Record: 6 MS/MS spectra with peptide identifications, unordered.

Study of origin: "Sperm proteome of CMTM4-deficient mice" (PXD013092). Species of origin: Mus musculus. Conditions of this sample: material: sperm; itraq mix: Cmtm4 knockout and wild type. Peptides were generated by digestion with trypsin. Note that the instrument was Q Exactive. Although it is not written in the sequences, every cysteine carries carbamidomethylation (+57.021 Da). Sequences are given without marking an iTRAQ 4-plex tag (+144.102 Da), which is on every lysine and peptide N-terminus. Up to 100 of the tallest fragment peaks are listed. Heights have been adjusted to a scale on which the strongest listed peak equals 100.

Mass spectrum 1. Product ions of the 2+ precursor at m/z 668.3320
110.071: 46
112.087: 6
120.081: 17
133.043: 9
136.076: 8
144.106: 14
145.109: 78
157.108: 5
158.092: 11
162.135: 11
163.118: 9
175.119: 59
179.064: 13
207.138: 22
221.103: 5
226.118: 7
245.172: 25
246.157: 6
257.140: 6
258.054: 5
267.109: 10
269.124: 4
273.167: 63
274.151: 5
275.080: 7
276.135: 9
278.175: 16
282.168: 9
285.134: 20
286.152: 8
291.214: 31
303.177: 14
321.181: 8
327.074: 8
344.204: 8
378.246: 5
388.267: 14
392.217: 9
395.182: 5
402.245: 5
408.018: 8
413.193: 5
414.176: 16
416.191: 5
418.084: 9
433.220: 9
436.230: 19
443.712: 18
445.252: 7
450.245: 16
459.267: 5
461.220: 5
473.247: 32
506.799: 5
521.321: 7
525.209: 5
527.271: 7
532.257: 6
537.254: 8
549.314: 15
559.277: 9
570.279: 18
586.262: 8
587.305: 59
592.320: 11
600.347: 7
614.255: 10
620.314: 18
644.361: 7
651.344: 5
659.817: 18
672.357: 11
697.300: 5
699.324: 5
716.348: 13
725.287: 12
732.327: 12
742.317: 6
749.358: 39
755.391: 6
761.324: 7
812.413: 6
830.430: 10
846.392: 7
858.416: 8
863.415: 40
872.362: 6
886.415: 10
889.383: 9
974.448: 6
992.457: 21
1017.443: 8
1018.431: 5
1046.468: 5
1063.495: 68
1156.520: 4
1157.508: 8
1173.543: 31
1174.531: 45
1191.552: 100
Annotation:
- 145.109: tag ion
- 1063.495: y8
- 273.167: b1
- 587.305: y4
- 175.119: y1
- 110.071: imm(H)
- 863.415: y6
- 749.358: b5
- 473.247: b3
- 245.172: a1
- 992.457: y7
- 285.134: int(HF)
- 443.712: b6(2+)
- 659.817: prec-NH3(2+)
- 570.279: y4-NH3
- 620.314: b4
- 120.081: imm(F)
- 450.245: y3
- 414.176: int(FEH)
- 303.177: y2
- 716.348: y5
- 732.327: b5-NH3
- 158.092: y1-NH3
- 592.320: a4
- 886.415: b6
- 267.109: int(EH)
- 433.220: y3-NH3
- 276.135: int(FQ)
- 858.416: a6
- 344.204: b2
- 286.152: y2-NH3
- 846.392: y6-NH3
- 445.252: a3
- 257.140: int(HF-CO)
- 974.448: y7-H2O
- 112.087: imm(R-NH3)
- 699.324: y5-NH3
- 413.193: int(HFQ)
- 157.108: y1-H2O
- 1046.468: y8-NH3
Ranking: {"QAEFEHFQR": 0.99}
Calculated mass: 1334.6489 Da; Intensity explained: 56%; Cleavages seen: 8 of 8; Protein: Beta-1,4 N-acetylgalactosaminyltransferase 2 (B4galnt2, Q09199); Species: Mus musculus

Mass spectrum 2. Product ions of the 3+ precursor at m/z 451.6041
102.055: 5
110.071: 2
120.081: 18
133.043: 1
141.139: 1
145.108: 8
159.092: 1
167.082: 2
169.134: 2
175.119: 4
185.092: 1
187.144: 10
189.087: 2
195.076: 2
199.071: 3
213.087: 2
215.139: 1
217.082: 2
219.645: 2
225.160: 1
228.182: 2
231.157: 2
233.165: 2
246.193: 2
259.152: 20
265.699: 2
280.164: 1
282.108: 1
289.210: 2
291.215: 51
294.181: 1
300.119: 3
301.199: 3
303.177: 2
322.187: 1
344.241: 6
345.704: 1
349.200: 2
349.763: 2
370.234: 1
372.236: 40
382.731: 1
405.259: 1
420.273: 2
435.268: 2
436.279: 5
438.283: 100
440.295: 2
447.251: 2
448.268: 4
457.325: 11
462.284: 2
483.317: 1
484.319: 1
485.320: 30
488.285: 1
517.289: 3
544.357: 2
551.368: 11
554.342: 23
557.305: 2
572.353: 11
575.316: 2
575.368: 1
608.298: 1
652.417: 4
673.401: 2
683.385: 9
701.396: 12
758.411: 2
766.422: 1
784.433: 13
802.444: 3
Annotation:
- 438.283: y2
- 291.215: y1
- 372.236: b2
- 485.320: b3
- 554.342: b4-H2O
- 259.152: b1
- 120.081: imm(F)
- 784.433: b6-H2O
- 701.396: b5
- 551.368: y3
- 457.325: a3
- 572.353: b4
- 187.144: int(TI-CO)
- 683.385: b5-H2O
- 145.108: tag ion
- 344.241: a2
- 102.055: imm(E)
- 652.417: y4
- 802.444: b6
- 199.071: int(SE-H2O)
- 673.401: a5
- 217.082: int(SE)
- 420.273: y2-H2O
- 219.645: y2(2+)
- 189.087: int(SE-CO)
- 231.157: a1
- 544.357: a4
- 215.139: int(TI)
Ranking: {"NLLSETIFK": 0.99}
Calculated mass: 1351.7955 Da; Intensity explained: 82%; Cleavages seen: 8 of 8; Protein: A-kinase anchor protein 3 (Akap3, O88987); Species: Mus musculus

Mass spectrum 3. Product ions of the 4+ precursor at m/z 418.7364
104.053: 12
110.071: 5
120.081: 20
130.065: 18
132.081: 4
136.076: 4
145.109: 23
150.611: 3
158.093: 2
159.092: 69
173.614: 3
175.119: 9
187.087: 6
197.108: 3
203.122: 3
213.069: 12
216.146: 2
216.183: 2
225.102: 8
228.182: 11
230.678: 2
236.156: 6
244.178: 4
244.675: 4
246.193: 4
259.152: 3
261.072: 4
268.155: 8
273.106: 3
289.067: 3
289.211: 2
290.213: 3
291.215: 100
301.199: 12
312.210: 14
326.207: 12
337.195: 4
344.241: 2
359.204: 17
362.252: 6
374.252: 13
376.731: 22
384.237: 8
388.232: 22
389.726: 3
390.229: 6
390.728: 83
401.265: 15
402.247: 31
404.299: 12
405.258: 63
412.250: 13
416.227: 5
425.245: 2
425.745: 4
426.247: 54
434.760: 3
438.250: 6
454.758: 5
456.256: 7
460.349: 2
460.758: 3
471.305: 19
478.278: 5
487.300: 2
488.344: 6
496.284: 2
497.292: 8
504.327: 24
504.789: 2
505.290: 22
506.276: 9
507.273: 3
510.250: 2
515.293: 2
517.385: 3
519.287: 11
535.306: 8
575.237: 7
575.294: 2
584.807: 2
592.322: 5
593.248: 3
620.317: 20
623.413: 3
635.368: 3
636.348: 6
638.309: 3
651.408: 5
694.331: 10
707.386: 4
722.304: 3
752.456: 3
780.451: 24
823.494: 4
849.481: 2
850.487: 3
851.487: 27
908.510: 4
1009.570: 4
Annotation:
- 291.215: y1
- 390.728: b4(2+)
- 159.092: imm(W)
- 405.258: y2
- 426.247: b5(2+)
- 851.487: b5
- 504.327: y3
- 780.451: b4
- 145.109: tag ion
- 388.232: y2-NH3
- 104.053: imm(M)
- 326.207: b3(2+)
- 519.287: b6(2+)
- 488.344: b2
- 636.348: int(KYEA)
- 651.408: b3
- 136.076: imm(Y)
- 823.494: a5
- 244.675: b2(2+)
- 752.456: a4
- 623.413: a3
- 635.368: y4
- 584.807: b7(2+)
- 216.146: b1
- 487.300: y3-NH3
- 460.349: a2
Ranking: {"AKYEAWMVNK": 0.99}
Calculated mass: 1670.9180 Da; Intensity explained: 52%; Cleavages seen: 9 of 9; Protein: Diazepam-binding inhibitor-like 5 (Dbil5, O09035); Species: Mus musculus

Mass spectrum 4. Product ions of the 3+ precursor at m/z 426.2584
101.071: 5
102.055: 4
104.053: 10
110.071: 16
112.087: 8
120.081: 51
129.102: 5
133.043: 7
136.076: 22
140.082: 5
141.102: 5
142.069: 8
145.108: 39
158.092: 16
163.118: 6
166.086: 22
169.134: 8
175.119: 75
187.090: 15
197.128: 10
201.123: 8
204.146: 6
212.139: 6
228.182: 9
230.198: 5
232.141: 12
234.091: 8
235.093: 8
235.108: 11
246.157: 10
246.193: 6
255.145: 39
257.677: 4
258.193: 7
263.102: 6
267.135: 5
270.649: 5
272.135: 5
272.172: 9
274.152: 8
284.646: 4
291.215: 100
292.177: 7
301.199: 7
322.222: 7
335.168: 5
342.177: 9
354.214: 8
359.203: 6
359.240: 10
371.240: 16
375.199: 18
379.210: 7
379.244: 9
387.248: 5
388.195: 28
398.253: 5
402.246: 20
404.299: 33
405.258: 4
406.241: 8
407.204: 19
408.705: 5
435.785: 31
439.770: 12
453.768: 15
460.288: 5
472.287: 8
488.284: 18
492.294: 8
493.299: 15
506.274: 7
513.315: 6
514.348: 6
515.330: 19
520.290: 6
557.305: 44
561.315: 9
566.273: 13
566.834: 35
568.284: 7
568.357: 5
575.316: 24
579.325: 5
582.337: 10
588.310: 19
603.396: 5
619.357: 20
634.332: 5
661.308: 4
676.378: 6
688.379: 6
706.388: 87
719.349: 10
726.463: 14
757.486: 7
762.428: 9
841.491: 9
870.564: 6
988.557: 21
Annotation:
- 175.119: y1
- 120.081: imm(F)
- 145.108: tag ion
- 435.785: y6(2+)
- 407.204: b2
- 371.240: y3
- 158.092: y1-NH3
- 493.299: y7(2+)
- 453.768: b5(2+)
- 379.244: y5(2+)
- 492.294: a3
- 354.214: y3-NH3
- 112.087: imm(R-NH3)
- 379.210: a2
- 292.177: b1
- 322.222: y4(2+)
- 757.486: y5
- 520.290: b3
- 870.564: y6
- 634.332: b4
Ranking: {"FDLNKPVR": 0.99}
Calculated mass: 1275.7543 Da; Intensity explained: 25%; Cleavages seen: 6 of 7; Protein: Rabankyrin-5 (Ankfy1, Q810B6); Species: Mus musculus

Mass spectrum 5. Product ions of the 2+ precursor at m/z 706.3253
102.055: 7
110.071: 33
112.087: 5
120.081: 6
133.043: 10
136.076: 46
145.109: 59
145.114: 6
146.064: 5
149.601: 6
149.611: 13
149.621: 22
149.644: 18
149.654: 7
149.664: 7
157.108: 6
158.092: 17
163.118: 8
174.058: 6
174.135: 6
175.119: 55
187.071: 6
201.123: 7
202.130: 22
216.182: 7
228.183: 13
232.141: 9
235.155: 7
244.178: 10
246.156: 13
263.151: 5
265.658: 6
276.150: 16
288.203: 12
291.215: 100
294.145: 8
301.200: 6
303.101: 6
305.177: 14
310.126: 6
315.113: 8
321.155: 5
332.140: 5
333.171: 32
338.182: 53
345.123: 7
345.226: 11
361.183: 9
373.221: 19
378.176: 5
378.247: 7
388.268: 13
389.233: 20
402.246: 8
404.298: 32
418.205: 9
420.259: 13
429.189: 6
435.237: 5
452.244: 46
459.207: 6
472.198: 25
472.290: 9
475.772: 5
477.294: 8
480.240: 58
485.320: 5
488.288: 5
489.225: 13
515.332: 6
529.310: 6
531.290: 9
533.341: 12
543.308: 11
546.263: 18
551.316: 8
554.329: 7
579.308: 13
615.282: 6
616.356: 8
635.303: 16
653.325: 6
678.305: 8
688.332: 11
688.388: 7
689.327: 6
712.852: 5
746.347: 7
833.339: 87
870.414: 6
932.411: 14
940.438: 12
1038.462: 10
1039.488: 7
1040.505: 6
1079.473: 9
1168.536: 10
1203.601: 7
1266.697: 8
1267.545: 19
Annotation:
- 833.339: y7
- 145.109: tag ion
- 480.240: b3
- 175.119: y1
- 452.244: a3
- 333.171: b2
- 472.198: y4-NH3
- 202.130: b1
- 158.092: y1-NH3
- 305.177: a2
- 932.411: y8
- 579.308: b4
- 489.225: y4
- 133.043: imm(C(cam))
- 1079.473: y9
- 315.113: int(CPG)
- 551.316: a4
- 345.123: int(PSC)
- 120.081: imm(F)
- 157.108: y1-H2O
- 174.135: a1
- 112.087: imm(R-NH3)
Ranking: {"GMFVPSCPGCR": 0.99}
Calculated mass: 1410.6328 Da; Intensity explained: 36%; Cleavages seen: 6 of 10; Protein: Natural resistance-associated macrophage protein 2 (Slc11a2, P49282); Species: Mus musculus

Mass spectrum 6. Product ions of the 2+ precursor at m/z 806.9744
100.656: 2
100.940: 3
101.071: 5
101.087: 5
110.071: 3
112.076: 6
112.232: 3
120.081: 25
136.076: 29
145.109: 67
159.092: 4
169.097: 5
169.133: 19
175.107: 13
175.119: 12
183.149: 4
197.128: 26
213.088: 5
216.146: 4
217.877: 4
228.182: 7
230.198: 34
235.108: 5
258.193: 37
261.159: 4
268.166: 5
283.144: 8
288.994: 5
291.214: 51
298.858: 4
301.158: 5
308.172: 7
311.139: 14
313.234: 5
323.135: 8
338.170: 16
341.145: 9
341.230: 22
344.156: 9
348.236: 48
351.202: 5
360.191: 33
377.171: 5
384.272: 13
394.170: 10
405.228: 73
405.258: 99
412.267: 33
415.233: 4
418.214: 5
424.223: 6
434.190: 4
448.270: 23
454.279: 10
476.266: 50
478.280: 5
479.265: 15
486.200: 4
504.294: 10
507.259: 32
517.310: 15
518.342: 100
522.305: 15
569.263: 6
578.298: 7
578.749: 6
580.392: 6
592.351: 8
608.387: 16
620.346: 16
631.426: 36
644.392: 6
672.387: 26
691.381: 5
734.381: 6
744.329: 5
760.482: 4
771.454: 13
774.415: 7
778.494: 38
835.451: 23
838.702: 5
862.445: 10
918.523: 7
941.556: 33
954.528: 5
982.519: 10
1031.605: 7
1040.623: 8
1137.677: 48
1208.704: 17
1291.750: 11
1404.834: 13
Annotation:
- 518.342: y4
- 405.258: y3
- 405.228: b2
- 145.109: tag ion
- 291.214: y1
- 476.266: b3
- 1137.677: y9
- 348.236: y2
- 778.494: y6
- 258.193: b1
- 631.426: y5
- 230.198: a1
- 941.556: y7
- 360.191: int(PVY)
- 412.267: b3-CH4SO
- 507.259: int(PVYF)
- 136.076: imm(Y)
- 197.128: int(PV)
- 672.387: b5
- 120.081: imm(F)
- 835.451: b6
- 448.270: a3
- 341.230: b2-CH4SO
- 169.133: int(PV-CO)
- 608.387: b5-CH4SO
- 620.346: int(PVYFI)
- 311.139: int(YF)
- 771.454: b6-CH4SO
- 1291.750: y11-CH4SO
- 982.519: b7
- 283.144: int(YF-CO)
- 1040.623: y8
- 918.523: b7-CH4SO
- 1031.605: b8-CH4SO
- 424.223: int(YFI)
- 644.392: a5
- 169.097: int(AP)
- 954.528: a7
- 268.166: int(APV)
- 261.159: int(FI)
Ranking: {"IM(ox)APVYFILGGK": 0.99}
Calculated mass: 1611.9302 Da; Intensity explained: 75%; Cleavages seen: 11 of 11; Protein: Acid ceramidase (Asah1, Q9WV54); Species: Mus musculus